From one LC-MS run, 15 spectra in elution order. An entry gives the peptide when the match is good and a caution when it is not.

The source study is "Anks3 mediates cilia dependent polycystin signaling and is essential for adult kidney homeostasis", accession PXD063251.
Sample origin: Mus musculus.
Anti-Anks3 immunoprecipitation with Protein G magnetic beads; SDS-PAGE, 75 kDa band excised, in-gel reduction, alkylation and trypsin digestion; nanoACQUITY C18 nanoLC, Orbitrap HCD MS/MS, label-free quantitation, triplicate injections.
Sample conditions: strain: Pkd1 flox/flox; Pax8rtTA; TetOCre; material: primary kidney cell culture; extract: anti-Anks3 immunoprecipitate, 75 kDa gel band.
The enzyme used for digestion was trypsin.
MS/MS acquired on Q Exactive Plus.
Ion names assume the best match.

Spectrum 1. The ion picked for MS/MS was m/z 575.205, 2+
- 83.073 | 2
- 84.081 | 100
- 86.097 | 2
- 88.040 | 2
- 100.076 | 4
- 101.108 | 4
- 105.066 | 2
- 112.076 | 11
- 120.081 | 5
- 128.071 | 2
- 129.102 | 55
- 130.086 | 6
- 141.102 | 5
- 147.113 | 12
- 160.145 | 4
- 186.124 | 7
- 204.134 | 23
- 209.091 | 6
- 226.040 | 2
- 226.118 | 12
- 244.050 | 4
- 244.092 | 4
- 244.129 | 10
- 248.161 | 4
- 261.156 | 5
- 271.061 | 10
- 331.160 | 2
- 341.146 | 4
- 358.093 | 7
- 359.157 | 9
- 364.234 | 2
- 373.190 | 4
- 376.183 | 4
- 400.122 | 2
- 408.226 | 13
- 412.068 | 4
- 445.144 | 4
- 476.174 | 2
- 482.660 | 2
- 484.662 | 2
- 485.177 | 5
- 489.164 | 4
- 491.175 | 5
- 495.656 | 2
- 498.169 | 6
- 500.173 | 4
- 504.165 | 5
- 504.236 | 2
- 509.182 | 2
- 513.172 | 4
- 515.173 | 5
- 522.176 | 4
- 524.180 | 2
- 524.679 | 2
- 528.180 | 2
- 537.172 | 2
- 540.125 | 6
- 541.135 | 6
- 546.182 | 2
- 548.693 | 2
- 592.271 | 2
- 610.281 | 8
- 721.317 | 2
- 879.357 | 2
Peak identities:
147.11  y1
204.13  y2
408.23  y4
610.28  y6
244.13  b2
412.07  b3
540.13  b4
129.10  y1-H2O
130.09  y1-NH3
186.12  y2-H2O
592.27  y6-H2O
721.32  y7-NH3
509.18  y9-NH3^2
226.12  b2-H2O
88.04  a1
84.08  imm(K-NH3)
101.11  imm(K)
120.08  imm(F)
Peptide matches:
1. DKDQSDGFGK, carrying an iron(III) ion in place of three protons (+52.911 Da) at an undetermined site (prob. 0.90)

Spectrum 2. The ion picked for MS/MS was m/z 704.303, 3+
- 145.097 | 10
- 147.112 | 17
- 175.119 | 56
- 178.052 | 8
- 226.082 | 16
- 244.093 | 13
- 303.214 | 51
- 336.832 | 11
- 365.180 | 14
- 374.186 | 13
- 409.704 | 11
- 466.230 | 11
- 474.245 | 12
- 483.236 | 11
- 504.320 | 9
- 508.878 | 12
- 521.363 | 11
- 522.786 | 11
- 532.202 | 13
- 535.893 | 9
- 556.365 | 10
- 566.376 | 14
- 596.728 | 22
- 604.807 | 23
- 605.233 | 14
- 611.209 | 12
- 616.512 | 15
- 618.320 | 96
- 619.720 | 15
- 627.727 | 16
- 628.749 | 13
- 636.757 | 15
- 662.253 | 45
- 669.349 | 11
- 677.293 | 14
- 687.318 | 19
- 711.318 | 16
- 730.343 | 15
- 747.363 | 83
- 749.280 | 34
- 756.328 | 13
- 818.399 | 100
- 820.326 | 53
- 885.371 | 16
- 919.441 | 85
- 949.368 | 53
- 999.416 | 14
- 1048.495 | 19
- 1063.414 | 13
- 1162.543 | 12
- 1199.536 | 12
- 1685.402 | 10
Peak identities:
175.12  y1
303.21  y2
618.32  y5
747.36  y6
374.19  y6^2
818.40  y7
409.70  y7^2
919.44  y8
1048.50  y9
1162.54  y10
662.25  b5
749.28  b6
820.33  b7
949.37  b8
1063.41  b9
532.20  b9^2
596.73  b10^2
730.34  y6-NH3
365.18  y6-H2O^2
756.33  b7-CH4SO
885.37  b8-CH4SO
999.42  b9-CH4SO
244.09  internal QN[Deamidated]
Peptide matches:
1. RM[Oxidation]QN[Deamidated]DSAENETAEGEEKR (prob. 0.75)
2. RM[Oxidation]Q[Deamidated]NDSAENETAEGEEKR (prob. 0.25)
The fragments leave the site open.

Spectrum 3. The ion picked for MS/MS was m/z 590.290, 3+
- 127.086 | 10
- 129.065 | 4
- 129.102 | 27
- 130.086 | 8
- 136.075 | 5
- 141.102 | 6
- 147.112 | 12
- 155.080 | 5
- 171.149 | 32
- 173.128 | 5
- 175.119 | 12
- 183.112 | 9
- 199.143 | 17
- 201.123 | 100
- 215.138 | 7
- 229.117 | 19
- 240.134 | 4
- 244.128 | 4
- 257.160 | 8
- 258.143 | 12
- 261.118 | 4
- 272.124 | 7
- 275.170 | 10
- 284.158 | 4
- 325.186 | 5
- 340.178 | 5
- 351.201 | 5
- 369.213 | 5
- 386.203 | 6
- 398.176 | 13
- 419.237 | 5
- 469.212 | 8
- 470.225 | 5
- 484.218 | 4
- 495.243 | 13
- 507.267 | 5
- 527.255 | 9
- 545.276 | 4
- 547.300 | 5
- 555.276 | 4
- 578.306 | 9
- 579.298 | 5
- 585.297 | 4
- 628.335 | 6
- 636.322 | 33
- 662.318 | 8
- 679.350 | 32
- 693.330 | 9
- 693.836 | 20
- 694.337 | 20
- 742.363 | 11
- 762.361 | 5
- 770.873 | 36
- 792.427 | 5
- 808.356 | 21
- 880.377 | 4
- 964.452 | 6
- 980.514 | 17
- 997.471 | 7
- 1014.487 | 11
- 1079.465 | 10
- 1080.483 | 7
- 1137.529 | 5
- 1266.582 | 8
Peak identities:
147.11  y1
275.17  y2
1014.49  y8
636.32  y10^2
693.84  y11^2
742.36  y12^2
495.24  y12^3
770.87  y13^2
229.12  b2
129.10  y1-H2O
130.09  y1-NH3
257.16  y2-H2O
386.20  y3-H2O
997.47  y8-NH3
762.36  y13-NH3^2
201.12  a2
258.14  a3
694.34  y11^2+i
Peptide matches:
1. DLGPDTRPPEC[Propionamide]IEQK (prob. 0.70)

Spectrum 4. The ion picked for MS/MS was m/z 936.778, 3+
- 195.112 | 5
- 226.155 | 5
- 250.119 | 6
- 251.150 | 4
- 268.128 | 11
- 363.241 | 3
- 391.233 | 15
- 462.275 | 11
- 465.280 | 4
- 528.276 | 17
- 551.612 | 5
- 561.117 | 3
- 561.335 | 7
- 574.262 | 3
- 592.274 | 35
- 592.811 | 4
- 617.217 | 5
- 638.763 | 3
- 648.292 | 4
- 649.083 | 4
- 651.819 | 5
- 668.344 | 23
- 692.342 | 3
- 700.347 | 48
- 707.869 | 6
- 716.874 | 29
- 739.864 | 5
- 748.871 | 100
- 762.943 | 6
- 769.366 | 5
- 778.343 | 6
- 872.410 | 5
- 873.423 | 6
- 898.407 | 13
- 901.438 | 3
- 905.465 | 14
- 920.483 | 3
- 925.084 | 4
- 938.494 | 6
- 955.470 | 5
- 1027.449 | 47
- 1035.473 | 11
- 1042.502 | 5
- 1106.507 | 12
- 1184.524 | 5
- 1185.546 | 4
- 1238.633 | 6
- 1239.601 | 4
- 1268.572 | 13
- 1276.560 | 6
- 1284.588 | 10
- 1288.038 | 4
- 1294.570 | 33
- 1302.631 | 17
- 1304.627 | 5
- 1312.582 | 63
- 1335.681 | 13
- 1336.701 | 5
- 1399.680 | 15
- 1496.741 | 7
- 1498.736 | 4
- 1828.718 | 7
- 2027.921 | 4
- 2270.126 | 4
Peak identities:
592.27  y6
778.34  y8
1035.47  y11
1106.51  y12
1302.63  y14
651.82  y14^2
1399.68  y15
700.35  y15^2
1496.74  y16
748.87  y16^2
769.37  b8
898.41  b9
1027.45  b10
1312.58  b13
528.28  y6-CH4SO
574.26  y6-H2O
872.41  y10-CH4SO
1238.63  y14-CH4SO
1335.68  y15-CH4SO
668.34  y15-CH4SO^2
716.87  y16-CH4SO^2
739.86  y16-H2O^2
1294.57  b13-H2O
1284.59  a13
195.11  internal PP
391.23  internal PPPV
561.34  internal PPPVAV
Peptide matches:
1. AGGPK[Methyl]PC[Carbamidomethyl]SEEPSTPPPVAVGTGEPGGSM[Oxidation]K (prob. 0.25)
2. AGGPK[Methyl]PC[Carbamidomethyl]SEEPSTPPPVAVGTGEP[Oxidation]GGSMK (prob. 0.10)
The fragments leave the site open.

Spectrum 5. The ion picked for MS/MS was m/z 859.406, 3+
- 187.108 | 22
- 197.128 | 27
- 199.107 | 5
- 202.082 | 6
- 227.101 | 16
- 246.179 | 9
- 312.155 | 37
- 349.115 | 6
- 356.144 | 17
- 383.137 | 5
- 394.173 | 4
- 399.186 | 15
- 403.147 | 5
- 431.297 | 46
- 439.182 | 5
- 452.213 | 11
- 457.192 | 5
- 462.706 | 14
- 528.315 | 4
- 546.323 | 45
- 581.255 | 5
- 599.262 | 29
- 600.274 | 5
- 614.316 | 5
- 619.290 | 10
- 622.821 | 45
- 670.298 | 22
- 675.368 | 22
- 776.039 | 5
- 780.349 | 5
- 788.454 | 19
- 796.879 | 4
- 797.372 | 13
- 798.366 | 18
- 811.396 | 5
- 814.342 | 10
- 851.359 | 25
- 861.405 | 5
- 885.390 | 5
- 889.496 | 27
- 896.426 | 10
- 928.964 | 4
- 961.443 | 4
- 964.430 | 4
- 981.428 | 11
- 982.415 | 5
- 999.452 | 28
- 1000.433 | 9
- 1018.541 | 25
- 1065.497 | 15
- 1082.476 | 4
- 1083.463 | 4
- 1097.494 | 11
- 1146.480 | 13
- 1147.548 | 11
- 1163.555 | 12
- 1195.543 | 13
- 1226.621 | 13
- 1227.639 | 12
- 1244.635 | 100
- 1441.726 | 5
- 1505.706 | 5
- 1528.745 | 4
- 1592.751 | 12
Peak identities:
246.18  y2
431.30  y4
546.32  y5
675.37  y6
788.45  y7
889.50  y8
1018.54  y9
1244.64  y11
622.82  y11^2
1505.71  y14
1592.75  y15
796.88  y15^2
896.43  y17^2
1097.49  y21^2
1195.54  y23^2
797.37  y23^3
187.11  b2
1226.62  y11-H2O
614.32  y11-NH3^2
1528.75  y15-CH4SO
1065.50  y21-CH4SO^2
1163.56  y23-CH4SO^2
197.13  internal VP
199.11  internal PE-CO
202.08  internal SGG
227.10  internal PE
312.16  internal PVD
349.12  internal SGGM[Oxidation]
356.14  internal PEE
399.19  internal PVDS
403.15  internal DSAE
457.19  internal PEET
Peptide matches:
1. SVPVDSAEAQSGGM[Oxidation]PEETLEN[Deamidated]GKVK (prob. 0.99)
Share of listed intensity explained: 67% | Bond coverage: 13 of 24 | Order not shown by the fragments: S1-V2, P3-V4, D5-E8, A9-Q10, G12-M14, P15-E16, G22-K23, V24-K25

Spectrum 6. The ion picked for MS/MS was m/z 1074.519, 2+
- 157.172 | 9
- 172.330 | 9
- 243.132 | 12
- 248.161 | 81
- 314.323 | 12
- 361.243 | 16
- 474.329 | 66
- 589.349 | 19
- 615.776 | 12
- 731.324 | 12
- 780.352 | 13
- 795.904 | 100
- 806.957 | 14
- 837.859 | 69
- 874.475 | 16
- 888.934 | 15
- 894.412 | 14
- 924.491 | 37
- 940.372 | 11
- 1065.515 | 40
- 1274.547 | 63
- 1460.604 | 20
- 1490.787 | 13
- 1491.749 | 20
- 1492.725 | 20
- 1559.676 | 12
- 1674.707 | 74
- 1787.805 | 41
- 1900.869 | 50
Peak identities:
248.16  y2
361.24  y3
474.33  y4
589.35  y5
874.48  y8
795.90  y15^2
888.93  y17^2
243.13  b2
1274.55  b12
1460.60  b14
1559.68  b15
780.35  b15^2
1674.71  b16
837.86  b16^2
1787.81  b17
894.41  b17^2
1900.87  b18
1065.52  precursor-H2O^2
Peptide matches:
1. IEEAN[Deamidated]GRETTGDGEVDLLTK (prob. 0.85)
Share of listed intensity explained: 81% | Bond coverage: 9 of 19 | Order not shown by the fragments: I1-E2, A4-N5, G6-D12, G13-E14, T19-K20

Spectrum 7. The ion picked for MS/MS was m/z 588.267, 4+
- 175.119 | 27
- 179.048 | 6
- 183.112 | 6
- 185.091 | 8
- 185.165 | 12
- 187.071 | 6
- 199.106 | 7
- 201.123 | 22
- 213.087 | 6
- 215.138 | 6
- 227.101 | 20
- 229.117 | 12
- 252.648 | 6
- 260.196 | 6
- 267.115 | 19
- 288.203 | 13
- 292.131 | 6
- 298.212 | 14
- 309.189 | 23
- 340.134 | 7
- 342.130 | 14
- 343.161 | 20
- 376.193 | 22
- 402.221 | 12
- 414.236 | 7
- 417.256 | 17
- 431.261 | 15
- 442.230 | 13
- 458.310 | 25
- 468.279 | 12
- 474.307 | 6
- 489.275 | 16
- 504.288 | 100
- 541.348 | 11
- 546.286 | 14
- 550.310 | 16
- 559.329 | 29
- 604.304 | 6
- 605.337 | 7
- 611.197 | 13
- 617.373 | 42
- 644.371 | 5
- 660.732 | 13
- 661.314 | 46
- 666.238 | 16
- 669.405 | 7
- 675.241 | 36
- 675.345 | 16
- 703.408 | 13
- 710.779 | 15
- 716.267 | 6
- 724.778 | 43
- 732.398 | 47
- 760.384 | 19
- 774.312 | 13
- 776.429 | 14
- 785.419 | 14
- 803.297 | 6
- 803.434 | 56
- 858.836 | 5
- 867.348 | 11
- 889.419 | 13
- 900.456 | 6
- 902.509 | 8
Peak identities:
417.26  y3
504.29  y4
252.65  y4^2
617.37  y5
309.19  y5^2
732.40  y6
803.43  y7
402.22  y7^2
902.51  y8
468.28  b4
675.24  b12^2
724.78  b13^2
774.31  b14^2
867.35  b16^2
785.42  y7-H2O
666.24  b12-H2O^2
716.27  b13-NH3^2
858.84  b16-NH3^2
183.11  internal IS-H2O
185.09  internal PD-CO
187.07  internal AD
199.11  internal PE-CO
201.12  internal IS
213.09  internal PD
227.10  internal PE
229.12  internal DI
Peptide matches:
1. KPELPDGDNDDDVVADISNRK and a calcium ion in place of two protons (+37.947 Da), position not fixed by the fragments (prob. 0.40)

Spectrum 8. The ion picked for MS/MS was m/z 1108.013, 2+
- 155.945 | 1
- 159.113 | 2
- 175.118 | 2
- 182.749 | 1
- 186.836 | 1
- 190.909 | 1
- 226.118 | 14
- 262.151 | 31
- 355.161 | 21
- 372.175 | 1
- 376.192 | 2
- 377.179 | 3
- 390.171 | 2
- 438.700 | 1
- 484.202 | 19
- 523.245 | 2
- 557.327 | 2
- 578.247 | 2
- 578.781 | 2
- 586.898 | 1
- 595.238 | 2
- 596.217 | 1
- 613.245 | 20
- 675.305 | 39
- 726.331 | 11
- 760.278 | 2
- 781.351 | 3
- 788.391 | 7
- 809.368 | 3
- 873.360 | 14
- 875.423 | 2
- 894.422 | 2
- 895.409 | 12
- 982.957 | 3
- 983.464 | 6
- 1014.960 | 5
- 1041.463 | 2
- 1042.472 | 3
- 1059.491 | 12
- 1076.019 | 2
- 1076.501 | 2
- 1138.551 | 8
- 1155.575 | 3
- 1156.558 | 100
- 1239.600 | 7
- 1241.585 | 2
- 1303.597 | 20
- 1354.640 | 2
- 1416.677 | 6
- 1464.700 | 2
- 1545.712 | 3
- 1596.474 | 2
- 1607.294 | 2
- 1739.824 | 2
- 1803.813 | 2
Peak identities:
175.12  y1
262.15  y2
377.18  y3
578.25  y5
675.31  y6
788.39  y7
875.42  y8
1059.49  y10
1156.56  y11
578.78  y11^2
1303.60  y12
1416.68  y13
1545.71  y14
1803.81  y16
1014.96  y18^2
1042.47  y10-NH3
1138.55  y11-H2O
1239.60  y12-CH4SO
982.96  y18-CH4SO^2
523.25  b5-H2O
894.42  b8-H2O
895.41  b8-NH3
1041.46  b9-H2O
159.11  a2
1076.02  precursor-CH4SO^2
226.12  internal PQ
355.16  internal PQE
372.18  internal EEI
390.17  internal EIM[Oxidation]
484.20  internal PQEE
613.25  internal PQEEE
726.33  internal PQEEEI
983.46  y18-CH4SO^2+i
Peptide matches:
1. SVPQEEEIM[Oxidation]PPSSLPSNN[Deamidated]SR (prob. 0.85)
2. SVPQEEEIM[Oxidation]PPSSLPSN[Deamidated]NSR (prob. 0.15)
The fragments leave the site open.
Share of listed intensity explained: 87% | Bond coverage: 14 of 19 | Order not shown by the fragments: S1-V2, P3-Q4, P11-S12, S16-N17

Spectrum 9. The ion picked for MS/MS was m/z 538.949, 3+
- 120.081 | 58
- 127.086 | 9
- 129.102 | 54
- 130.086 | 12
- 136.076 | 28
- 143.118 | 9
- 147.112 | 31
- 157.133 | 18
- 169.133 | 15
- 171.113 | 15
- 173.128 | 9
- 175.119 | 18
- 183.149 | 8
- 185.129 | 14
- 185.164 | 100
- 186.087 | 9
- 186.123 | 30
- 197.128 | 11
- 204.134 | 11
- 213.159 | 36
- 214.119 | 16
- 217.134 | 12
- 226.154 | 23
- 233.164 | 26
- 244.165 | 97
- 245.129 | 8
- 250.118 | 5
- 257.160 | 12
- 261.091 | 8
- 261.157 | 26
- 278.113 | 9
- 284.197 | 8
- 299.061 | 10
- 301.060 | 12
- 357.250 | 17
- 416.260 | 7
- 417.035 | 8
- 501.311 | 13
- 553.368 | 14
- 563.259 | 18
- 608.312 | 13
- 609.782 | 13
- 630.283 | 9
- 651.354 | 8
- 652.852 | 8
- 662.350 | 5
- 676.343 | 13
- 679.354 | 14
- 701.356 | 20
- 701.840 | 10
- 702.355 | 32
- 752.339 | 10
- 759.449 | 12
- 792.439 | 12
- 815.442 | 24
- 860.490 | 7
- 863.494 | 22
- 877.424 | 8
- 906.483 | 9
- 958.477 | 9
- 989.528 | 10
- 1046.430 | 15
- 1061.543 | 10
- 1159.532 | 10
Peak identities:
147.11  y1
244.17  y2
357.25  y3
553.37  y5
958.48  y8
609.78  y10^2
701.84  y12^2
213.16  b2
284.20  b3
1159.53  b10
129.10  y1-H2O
130.09  y1-NH3
226.15  y2-H2O
702.36  y6-H2O
759.45  y7-H3PO4
860.49  y8-H3PO4
989.53  y9-H3PO4
652.85  y12-H3PO4^2
1061.54  b10-H3PO4
185.16  a2
Peptide matches:
1. IVALMETHS[Phospho]PVLPK (prob. 0.98)
Share of listed intensity explained: 45% | Bond coverage: 9 of 13 | Order not shown by the fragments: I1-V2, M5-E6, T7-S9

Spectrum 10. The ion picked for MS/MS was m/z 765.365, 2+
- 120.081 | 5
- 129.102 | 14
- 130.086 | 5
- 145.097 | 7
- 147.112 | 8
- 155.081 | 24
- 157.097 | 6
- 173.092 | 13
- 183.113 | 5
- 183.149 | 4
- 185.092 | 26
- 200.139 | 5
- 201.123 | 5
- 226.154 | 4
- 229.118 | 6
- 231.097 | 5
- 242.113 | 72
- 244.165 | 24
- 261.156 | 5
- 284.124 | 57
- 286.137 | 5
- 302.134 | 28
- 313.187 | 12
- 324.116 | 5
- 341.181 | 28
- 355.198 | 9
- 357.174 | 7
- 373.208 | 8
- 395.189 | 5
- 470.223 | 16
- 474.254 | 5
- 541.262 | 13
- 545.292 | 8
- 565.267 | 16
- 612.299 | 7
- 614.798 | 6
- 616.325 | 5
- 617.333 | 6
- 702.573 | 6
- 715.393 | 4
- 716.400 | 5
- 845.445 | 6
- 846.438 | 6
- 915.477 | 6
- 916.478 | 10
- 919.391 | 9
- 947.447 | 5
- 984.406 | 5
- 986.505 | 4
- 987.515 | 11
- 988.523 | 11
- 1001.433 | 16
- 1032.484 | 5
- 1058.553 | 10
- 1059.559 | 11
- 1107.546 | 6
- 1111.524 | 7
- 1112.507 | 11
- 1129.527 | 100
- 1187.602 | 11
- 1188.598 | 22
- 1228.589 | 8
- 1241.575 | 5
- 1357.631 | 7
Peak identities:
147.11  y1
261.16  y2
919.39  y7
1129.53  y9
565.27  y9^2
1228.59  y10
614.80  y10^2
1357.63  y11
173.09  b2
302.13  b3
129.10  y1-H2O
130.09  y1-NH3
1111.52  y9-H2O
1112.51  y9-NH3
155.08  b2-H2O
284.12  b3-H2O
145.10  a2
183.11  internal LS-H2O
201.12  internal LS
229.12  internal EV
231.10  internal TE
120.08  imm(F)
Peptide matches:
1. ATEVPLSWESFNK, carrying a sodium ion in place of a proton (+21.982 Da) at an undetermined site (prob. 0.90)

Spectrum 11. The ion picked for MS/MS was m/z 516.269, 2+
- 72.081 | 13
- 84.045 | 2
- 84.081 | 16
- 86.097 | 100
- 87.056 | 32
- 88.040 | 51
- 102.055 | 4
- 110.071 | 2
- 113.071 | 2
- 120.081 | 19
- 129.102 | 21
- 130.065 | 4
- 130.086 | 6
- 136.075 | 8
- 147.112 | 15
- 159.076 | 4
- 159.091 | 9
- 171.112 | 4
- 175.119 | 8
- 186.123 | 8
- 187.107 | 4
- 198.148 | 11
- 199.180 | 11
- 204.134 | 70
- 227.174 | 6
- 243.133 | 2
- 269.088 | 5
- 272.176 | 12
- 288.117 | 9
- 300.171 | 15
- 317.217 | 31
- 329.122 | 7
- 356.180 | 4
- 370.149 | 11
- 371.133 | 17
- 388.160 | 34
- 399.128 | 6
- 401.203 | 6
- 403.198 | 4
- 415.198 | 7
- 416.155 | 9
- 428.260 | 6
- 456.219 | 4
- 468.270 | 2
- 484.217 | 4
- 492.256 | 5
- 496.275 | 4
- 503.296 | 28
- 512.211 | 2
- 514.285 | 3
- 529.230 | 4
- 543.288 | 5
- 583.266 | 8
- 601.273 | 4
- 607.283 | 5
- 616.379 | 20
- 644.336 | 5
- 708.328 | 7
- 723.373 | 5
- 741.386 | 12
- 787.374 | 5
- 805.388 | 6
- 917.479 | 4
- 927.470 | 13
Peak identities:
147.11  y1
204.13  y2
317.22  y3
503.30  y4
616.38  y5
917.48  y8
269.09  b3
416.16  b4
129.10  y1-H2O
130.09  y1-NH3
186.12  y2-H2O
187.11  y2-NH3
399.13  b4-NH3
512.21  b5-NH3
87.06  a1
388.16  a4
171.11  internal IG
272.18  internal IW-CO
300.17  internal IW
415.20  internal N[Ammonia-loss]GFI
84.08  imm(K-NH3)
86.10  imm(L/I)
120.08  imm(F)
159.09  imm(W)
Peptide matches:
1. NN[Ammonia-loss]GFIWIGK (prob. 0.45)
2. N[Ammonia-loss]NGFIWIGK (prob. 0.30)
The fragments leave the site open.

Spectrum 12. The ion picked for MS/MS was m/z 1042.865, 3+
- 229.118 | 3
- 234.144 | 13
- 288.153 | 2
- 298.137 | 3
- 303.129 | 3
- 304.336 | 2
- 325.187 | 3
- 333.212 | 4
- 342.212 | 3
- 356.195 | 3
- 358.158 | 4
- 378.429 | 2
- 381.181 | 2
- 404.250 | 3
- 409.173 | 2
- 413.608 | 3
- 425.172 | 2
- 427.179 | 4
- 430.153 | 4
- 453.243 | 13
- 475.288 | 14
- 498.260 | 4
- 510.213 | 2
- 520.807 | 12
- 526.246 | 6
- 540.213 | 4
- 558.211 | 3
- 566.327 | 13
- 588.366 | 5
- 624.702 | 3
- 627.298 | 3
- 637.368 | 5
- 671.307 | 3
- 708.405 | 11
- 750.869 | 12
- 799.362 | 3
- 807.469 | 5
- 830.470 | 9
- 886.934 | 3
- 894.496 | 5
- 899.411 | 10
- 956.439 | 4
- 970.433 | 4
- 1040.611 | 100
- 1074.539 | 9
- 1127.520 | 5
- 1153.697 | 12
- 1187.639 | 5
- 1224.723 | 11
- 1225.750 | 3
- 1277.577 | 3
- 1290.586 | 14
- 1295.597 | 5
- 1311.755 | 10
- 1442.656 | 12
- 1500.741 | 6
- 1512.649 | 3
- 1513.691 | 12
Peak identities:
234.14  y2
333.21  y3
404.25  y4
475.29  y5
588.37  y6
830.47  y8
1040.61  y10
520.81  y10^2
1153.70  y11
1224.72  y12
1311.76  y13
229.12  b2
358.16  b3
1295.60  b11
1442.66  b12
1513.69  b13
427.18  b4-H2O
526.25  b5-H2O
627.30  b6-H2O
1277.58  b11-H2O
899.41  b16-H2O^2
288.15  internal SVT
303.13  internal SNT
325.19  internal PIN
356.20  internal INQ
453.24  internal PINQ
566.33  internal PINQI
637.37  internal PINQIA
Peptide matches:
1. EVESVTPE[Methyl]HC[Carbamidomethyl]IFASNTSALPINQIAAVSK (prob. 0.85)
Share of listed intensity explained: 69% | Bond coverage: 15 of 28 | Order not shown by the fragments: E1-V2, S4-I11, S14-T16, P20-I21, N22-Q23, S28-K29

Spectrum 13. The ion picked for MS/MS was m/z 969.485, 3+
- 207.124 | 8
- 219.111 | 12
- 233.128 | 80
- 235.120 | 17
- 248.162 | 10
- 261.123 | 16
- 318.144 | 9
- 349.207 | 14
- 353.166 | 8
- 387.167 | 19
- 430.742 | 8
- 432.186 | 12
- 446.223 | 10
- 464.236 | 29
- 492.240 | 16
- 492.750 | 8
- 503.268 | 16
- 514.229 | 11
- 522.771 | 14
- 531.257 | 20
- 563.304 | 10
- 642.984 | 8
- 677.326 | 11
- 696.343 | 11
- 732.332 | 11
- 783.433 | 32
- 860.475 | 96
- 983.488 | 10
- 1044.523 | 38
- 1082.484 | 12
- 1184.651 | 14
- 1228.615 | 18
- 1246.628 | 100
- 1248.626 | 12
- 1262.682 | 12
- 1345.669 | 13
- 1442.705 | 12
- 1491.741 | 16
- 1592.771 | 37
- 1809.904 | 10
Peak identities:
248.16  y2
349.21  y3
464.24  y4
563.30  y5
860.48  y8
430.74  y8^2
1246.63  y11
1491.74  y14
1592.77  y15
219.11  b2
446.22  y4-H2O
1044.52  y9-H2O
522.77  y9-H2O^2
1228.62  y11-H2O
732.33  b7-NH3
207.12  internal PH-CO
233.13  internal PY-CO
235.12  internal PH
261.12  internal PY
318.14  internal PYG
387.17  internal PSW[Oxidation]
432.19  internal PYGN
531.26  internal PYGNV
Peptide matches:
1. AFPYGNVAFPHLTSSAPSW[Oxidation]PSLVDTTK (prob. 0.40)

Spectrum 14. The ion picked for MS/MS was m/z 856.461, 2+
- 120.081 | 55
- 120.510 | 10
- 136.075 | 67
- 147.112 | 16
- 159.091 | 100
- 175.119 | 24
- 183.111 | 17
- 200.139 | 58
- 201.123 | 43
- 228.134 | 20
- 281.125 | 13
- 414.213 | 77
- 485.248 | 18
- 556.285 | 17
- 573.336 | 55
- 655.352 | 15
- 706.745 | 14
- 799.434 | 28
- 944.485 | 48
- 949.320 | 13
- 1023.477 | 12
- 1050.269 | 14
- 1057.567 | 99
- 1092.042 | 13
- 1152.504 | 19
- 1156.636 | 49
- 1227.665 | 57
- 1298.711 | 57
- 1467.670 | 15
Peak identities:
175.12  y1
573.34  y5
944.49  y8
1057.57  y9
1156.64  y10
1227.67  y11
1298.71  y12
799.43  y14^2
228.13  b2
414.21  b3
485.25  b4
556.29  b5
655.35  b6
200.14  a2
159.09  imm(W)
Peptide matches:
1. NLWAAVLQQN[Deamidated]GVLER (prob. 0.95)
Share of listed intensity explained: 69% | Bond coverage: 9 of 14 | Order not shown by the fragments: Q8-N10, G11-E14

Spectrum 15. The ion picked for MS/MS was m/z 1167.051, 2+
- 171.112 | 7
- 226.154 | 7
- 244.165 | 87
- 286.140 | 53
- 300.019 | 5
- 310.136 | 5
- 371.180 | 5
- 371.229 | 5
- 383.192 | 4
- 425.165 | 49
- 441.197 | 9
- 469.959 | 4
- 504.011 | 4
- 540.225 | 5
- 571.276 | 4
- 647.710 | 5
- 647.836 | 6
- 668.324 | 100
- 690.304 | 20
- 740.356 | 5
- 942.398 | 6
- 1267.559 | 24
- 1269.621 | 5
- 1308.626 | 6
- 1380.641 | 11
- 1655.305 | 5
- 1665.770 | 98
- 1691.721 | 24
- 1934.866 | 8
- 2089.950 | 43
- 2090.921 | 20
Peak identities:
244.17  y2
571.28  y5
668.32  y6
1308.63  y11
1934.87  y16
171.11  b2
286.14  b3
1665.77  b14
2089.95  b18
226.15  y2-H2O
425.17  internal PPDD
441.20  internal PEVD
740.36  internal PEVDWI
Peptide matches:
1. GLDIPEVDWIVQYDPPDDPK with a sodium ion in place of a proton (+21.982 Da) (unlocalised) (prob. 0.40)